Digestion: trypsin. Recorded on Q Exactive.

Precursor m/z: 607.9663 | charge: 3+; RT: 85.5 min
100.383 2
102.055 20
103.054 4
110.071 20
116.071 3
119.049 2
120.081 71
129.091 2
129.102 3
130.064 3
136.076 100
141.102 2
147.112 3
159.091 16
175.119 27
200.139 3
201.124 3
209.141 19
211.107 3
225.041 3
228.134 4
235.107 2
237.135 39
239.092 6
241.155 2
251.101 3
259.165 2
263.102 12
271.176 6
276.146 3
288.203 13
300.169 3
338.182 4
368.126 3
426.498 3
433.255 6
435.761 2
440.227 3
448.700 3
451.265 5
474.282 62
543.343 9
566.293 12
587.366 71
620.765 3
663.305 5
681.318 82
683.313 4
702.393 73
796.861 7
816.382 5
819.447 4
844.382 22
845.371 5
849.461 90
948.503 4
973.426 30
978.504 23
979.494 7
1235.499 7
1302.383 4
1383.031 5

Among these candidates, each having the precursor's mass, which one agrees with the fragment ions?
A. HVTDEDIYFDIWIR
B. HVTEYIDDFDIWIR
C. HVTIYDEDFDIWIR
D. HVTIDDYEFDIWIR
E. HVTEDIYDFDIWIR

HVTIDDYEFDIWIR, option D.

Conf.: 99%
Peak identities:
136.076,imm(Y)
849.461,y6
681.318,b6
702.393,y5
120.081,imm(F)
587.366,y4
474.282,y3
237.135,b2
973.426,b8
175.119,y1
978.504,y7
844.382,b7
110.071,imm(H)
102.055,imm(E)
209.141,a2
159.091,imm(W)
288.203,y2
263.102,internal FD
566.293,b5
433.255,b4-H2O
271.176,y2-NH3
663.305,b6-H2O
451.265,b4
338.182,b3
300.169,internal IW
201.124,internal VT
235.107,internal FD-CO